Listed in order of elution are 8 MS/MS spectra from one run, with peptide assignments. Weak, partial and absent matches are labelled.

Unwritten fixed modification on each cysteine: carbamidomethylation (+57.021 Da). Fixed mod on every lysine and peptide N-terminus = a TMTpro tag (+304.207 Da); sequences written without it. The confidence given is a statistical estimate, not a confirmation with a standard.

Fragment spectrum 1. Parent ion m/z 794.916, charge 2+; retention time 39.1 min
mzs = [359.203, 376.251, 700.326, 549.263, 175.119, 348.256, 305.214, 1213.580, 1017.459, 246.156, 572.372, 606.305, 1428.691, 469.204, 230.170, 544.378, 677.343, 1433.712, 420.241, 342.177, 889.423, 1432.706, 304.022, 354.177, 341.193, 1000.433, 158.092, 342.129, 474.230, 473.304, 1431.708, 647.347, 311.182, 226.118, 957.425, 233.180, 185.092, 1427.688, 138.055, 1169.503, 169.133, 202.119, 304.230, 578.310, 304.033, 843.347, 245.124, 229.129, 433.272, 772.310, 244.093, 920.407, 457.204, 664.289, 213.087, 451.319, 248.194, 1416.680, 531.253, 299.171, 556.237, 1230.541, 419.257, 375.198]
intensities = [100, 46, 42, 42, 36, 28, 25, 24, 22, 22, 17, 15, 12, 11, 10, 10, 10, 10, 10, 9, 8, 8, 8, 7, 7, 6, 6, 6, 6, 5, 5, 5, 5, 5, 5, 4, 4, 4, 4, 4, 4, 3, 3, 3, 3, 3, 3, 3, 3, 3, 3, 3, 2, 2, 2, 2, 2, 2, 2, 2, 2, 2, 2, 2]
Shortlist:
  APVPGAQN(deam)SSEAR | almost certain, 99%
From protein: Stomatin-like protein 2, mitochondrial (Stoml2, Q4FZT0) | Residues: 322-334 | Protein's organism: Rattus norvegicus
Peak identities: y1+ (175.119) | y2+ (246.156) | y3+ (375.198) | y5+ (549.263) | y6+ (664.289) | y9+ (920.407) | y10+ (1017.459) | y12+ (1213.580) | b1+ (376.251) | b2+ (473.304) | b3+ (572.372) | y1-NH3+ (158.092) | y2-NH3+ (229.129) | y5-H2O+ (531.253) | y10-NH3+ (1000.433) | a1+ (348.256) | a3+ (544.378) | internal PGA (226.118) | internal QN(deam) (244.093) | internal PGAQ (354.177) | internal PGAQN(deam) (469.204) | internal PGAQN(deam)S (556.237) | cleaved tag (305.214)

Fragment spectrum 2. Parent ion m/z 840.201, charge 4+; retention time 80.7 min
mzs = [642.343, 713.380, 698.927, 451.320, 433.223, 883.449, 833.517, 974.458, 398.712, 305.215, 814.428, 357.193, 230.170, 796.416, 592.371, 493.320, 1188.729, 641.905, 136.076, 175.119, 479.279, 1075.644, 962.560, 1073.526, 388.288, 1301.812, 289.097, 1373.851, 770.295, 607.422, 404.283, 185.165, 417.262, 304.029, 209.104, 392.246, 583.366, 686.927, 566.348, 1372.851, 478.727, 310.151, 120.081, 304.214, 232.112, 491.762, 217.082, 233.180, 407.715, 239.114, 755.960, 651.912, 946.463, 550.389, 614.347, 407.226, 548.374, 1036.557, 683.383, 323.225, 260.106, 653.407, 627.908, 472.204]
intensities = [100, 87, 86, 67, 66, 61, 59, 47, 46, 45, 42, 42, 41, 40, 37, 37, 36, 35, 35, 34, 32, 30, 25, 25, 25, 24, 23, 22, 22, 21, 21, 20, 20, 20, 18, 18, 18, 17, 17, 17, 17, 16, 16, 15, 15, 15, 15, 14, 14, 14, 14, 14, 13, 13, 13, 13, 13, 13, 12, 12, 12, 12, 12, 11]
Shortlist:
  SSYATCVLVSEEDTHAIIIEPEKR selected as M+2 | almost certain, 99%
From protein: Fructose-1,6-bisphosphatase 1 (Fbp1, P19112) | Residues: 88-111 | Protein's organism: Rattus norvegicus
Peak identities: y1+ (175.119) | y2+ (607.422) | y2++ (304.214) | y4+ (833.517) | y4++ (417.262) | y5+ (962.560) | y6+ (1075.644) | y7+ (1188.729) | y8+ (1301.812) | y9+ (1372.851) | y9++ (686.927) | b1+ (392.246) | b2+ (479.279) | b3+ (642.343) | b4+ (713.380) | b5+ (814.428) | b6+ (974.458) | b7+ (1073.526) | b5-H2O+ (796.416) | a3+ (614.347) | a6+ (946.463) | internal HA (209.104) | internal SE (217.082) | internal CV-CO (232.112) | internal TH (239.114) | internal CV (260.106) | internal THA (310.151) | Imm-Y (136.076) | cleaved tag (305.215) | y9+ M+1 (1373.851)

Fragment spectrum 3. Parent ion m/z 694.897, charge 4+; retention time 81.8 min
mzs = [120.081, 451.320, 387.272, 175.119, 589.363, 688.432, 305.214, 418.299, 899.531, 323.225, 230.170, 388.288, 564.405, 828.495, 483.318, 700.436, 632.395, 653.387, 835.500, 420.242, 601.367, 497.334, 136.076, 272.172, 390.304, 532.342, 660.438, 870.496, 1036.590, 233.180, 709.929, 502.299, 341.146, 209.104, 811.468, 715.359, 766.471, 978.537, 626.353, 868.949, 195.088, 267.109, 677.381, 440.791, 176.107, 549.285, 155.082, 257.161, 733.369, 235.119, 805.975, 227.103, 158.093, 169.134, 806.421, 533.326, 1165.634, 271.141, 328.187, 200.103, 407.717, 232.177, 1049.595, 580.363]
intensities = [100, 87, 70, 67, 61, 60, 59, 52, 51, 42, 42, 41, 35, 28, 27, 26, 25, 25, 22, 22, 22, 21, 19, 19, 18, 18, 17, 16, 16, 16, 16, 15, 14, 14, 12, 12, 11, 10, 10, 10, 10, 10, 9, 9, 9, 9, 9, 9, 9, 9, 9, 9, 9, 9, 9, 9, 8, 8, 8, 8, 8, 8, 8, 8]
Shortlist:
  INGVFVDKEEHAQVVDLVR selected as M+1 | almost certain, 99%
From protein: Na(+)/H(+) exchange regulatory cofactor NHE-RF3 (Pdzk1, Q9JJ40) | Residues: 58-76 | Protein's organism: Rattus norvegicus
Peak identities: y1+ (175.119) | y3+ (387.272) | y4+ (502.299) | y5+ (601.367) | y6+ (700.436) | y7+ (828.495) | y8+ (899.531) | y9+ (1036.590) | y10+ (1165.634) | b1+ (418.299) | b2+ (532.342) | b3+ (589.363) | b4+ (688.432) | b5+ (835.500) | b7+ (1049.595) | b9++ (805.975) | b10++ (870.496) | b11+++ (626.353) | y1-NH3+ (158.093) | y2-NH3+ (257.161) | y7-NH3+ (811.468) | a1+ (390.304) | a4+ (660.438) | internal AQ (200.103) | internal HA (209.104) | internal EH (267.109) | internal NGV (271.141) | internal VDL (328.187) | internal DKE (677.381) | internal DKEE (806.421) | Imm-F (120.081) | cleaved tag (305.214)

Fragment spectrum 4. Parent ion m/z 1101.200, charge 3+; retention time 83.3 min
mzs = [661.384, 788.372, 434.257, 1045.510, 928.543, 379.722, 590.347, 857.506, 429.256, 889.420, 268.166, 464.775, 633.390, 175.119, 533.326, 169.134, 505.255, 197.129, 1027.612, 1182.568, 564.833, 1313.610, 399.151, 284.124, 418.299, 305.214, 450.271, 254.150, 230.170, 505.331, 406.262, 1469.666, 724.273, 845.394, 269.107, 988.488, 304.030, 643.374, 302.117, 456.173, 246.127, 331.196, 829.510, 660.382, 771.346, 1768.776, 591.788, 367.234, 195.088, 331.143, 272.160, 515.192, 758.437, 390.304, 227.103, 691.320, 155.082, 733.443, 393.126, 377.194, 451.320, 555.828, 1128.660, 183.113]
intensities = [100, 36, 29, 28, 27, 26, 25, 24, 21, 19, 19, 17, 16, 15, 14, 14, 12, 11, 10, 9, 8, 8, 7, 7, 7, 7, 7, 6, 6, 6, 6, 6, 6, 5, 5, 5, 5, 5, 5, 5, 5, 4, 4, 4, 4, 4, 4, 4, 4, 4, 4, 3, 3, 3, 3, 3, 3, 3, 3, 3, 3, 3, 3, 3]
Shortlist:
  EVGAPVAVTMCIGPEGDMHGVTPGECAVR selected as M+1 | almost certain, 99%
From protein: S-methylmethionine--homocysteine S-methyltransferase BHMT2 (Bhmt2, Q68FT5) | Residues: 167-195 | Protein's organism: Rattus norvegicus
Peak identities: y1+ (175.119) | y4+ (505.255) | y6+ (691.320) | y7+ (788.372) | y8+ (889.420) | y9+ (988.488) | y10+ (1045.510) | y11+ (1182.568) | y11++ (591.788) | y12+ (1313.610) | y17+ (1768.776) | b1+ (434.257) | b2+ (533.326) | b3+ (590.347) | b4+ (661.384) | b5+ (758.437) | b6+ (857.506) | b7+ (928.543) | b8+ (1027.612) | b9+ (1128.660) | y7-NH3+ (771.346) | b4-H2O+ (643.374) | a1+ (406.262) | a2+ (505.331) | a4+ (633.390) | a6+ (829.510) | internal GP (155.082) | internal PV-CO (169.134) | internal HG (195.088) | internal PV (197.129) | internal PE (227.103) | internal AVT-H2O (254.150) | internal APV (268.166) | internal MH (269.107) | internal AVT (272.160) | internal GPE (284.124) | internal CIG (331.143) | internal PVAV (367.234) | internal TMC (393.126) | internal PEGD (399.151) | internal PGECA (515.192) | cleaved tag (305.214)

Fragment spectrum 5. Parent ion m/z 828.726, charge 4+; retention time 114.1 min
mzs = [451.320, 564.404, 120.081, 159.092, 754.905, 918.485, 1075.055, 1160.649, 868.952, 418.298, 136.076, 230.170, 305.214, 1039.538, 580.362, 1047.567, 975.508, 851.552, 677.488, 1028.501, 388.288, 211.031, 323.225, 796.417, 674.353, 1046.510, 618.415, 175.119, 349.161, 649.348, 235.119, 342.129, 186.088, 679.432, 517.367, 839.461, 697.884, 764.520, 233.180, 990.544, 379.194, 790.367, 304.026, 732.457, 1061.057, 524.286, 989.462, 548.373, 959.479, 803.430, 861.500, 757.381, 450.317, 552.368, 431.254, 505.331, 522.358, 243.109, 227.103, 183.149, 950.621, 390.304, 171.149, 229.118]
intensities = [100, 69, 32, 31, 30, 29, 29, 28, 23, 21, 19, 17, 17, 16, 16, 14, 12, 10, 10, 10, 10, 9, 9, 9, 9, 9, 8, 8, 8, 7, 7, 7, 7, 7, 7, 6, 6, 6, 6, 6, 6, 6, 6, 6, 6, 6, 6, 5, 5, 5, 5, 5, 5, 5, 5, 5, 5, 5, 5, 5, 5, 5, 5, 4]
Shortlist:
  LSLNEEGIPHNPMVNAGAIVVSSLIK selected as M+1 | almost certain, 99%
Peak identities: y1+ (451.320) | y2+ (564.404) | y3+ (677.488) | y4+ (764.520) | y5+ (851.552) | y6+ (950.621) | b1+ (418.298) | b2+ (505.331) | b3+ (618.415) | b4+ (732.457) | b5+ (861.500) | b6+ (990.544) | b7+ (1047.567) | b8+ (1160.649) | b10++ (697.884) | b11++ (754.905) | b12++ (803.430) | b13++ (868.952) | b14++ (918.485) | b15++ (975.508) | b17++ (1039.538) | b18++ (1075.055) | a1+ (390.304) | internal NA (186.088) | internal PH (235.119) | internal NAG (243.109) | internal PHN (349.161) | cleaved tag (305.214)

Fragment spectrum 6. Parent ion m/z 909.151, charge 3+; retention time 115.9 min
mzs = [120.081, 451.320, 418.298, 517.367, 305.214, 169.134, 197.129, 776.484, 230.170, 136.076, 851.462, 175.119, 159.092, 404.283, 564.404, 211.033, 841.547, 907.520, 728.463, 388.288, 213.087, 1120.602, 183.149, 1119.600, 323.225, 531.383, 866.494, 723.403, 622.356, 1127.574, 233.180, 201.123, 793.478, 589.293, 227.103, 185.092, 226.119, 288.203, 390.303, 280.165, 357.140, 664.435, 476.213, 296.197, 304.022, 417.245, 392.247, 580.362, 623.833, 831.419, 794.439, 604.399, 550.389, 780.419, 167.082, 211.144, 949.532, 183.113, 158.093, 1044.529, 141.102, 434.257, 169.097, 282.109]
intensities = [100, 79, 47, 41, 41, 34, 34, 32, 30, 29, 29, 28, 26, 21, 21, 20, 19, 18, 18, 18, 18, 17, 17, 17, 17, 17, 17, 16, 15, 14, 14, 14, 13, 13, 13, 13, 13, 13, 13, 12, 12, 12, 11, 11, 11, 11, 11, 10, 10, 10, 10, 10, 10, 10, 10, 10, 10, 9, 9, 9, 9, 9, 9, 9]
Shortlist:
  SMVTAGFEP(ox)VVIENVLEGDELR selected as M+1 | about even, 50%
Peak identities: y1+ (175.119) | y2+ (288.203) | y3+ (417.245) | y5+ (589.293) | y7+ (831.419) | y9+ (1044.529) | b1+ (392.247) | b3+ (622.356) | b4+ (723.403) | b5+ (794.439) | b6+ (851.462) | b8+ (1127.574) | y1-NH3+ (158.093) | Imm-F (120.081) | cleaved tag (305.214)

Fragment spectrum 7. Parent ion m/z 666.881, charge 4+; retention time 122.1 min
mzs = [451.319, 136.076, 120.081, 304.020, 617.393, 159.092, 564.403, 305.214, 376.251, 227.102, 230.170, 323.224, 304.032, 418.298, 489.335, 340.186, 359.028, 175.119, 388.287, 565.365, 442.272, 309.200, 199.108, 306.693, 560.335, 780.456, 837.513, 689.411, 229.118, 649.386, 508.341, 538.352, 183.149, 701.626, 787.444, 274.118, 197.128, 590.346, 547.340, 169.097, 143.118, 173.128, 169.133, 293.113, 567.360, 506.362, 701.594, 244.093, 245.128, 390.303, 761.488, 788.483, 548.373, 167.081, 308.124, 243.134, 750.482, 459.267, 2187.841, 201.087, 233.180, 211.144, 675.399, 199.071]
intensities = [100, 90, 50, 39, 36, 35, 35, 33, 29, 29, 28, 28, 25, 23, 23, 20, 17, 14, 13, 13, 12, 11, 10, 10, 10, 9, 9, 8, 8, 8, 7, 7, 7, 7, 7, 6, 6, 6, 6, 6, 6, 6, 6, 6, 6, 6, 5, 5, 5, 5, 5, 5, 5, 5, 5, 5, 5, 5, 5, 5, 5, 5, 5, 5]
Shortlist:
  ALQYSSSYGIPELLSWLK selected as M+1 | highly likely, 90%
From protein: Kynurenine/alpha-aminoadipate aminotransferase, mitochondrial (Aadat, Q64602) | Residues: 71-88 | Protein's organism: Rattus norvegicus
Peak identities: y1+ (451.319) | y2+ (564.403) | y3+ (750.482) | y4+ (837.513) | b1+ (376.251) | b2+ (489.335) | b3+ (617.393) | b4+ (780.456) | internal SYG (308.124) | internal IPE (340.186) | Imm-Y (136.076) | Imm-W (159.092) | cleaved tag (305.214)

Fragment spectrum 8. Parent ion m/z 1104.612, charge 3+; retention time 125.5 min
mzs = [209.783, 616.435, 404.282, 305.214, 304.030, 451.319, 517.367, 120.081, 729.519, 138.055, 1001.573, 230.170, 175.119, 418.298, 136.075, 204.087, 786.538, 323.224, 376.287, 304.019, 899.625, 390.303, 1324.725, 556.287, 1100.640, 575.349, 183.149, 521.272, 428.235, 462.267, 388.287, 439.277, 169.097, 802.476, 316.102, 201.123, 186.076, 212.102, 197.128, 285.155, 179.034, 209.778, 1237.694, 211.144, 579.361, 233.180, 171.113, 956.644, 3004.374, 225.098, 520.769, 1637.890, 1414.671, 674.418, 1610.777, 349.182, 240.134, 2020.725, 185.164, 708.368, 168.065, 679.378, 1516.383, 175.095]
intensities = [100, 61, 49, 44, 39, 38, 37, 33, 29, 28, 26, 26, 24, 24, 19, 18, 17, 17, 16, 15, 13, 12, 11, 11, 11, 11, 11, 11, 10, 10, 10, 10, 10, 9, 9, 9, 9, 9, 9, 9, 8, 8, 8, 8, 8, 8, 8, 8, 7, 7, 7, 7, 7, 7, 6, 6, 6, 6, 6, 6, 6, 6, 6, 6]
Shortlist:
  VLVIGLGNSGCDIAAELSHVAQQVIISSR selected as M+1 | almost certain, 99%
From protein: Flavin-containing monooxygenase 3 (Fmo3, Q9EQ76) | Residues: 187-215 | Protein's organism: Rattus norvegicus
Peak identities: y1+ (175.119) | y3+ (349.182) | y3++ (175.095) | y4+ (462.267) | y5+ (575.349) | y6+ (674.418) | y7+ (802.476) | y9+ (1001.573) | y10+ (1100.640) | y11+ (1237.694) | y12+ (1324.725) | y15+ (1637.890) | b1+ (404.282) | b2+ (517.367) | b3+ (616.435) | b4+ (729.519) | b5+ (786.538) | b6+ (899.625) | b7+ (956.644) | a1+ (376.287) | internal LGN (285.155) | cleaved tag (305.214)

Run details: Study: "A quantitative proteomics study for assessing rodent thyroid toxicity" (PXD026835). The sample originates from Rattus norvegicus. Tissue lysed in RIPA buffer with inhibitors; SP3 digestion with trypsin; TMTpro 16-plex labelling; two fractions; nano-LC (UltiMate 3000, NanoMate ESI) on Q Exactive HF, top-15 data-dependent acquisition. The digest was prepared with trypsin. The measurements used Q Exactive HF as the mass spectrometer and HCD for fragmentation.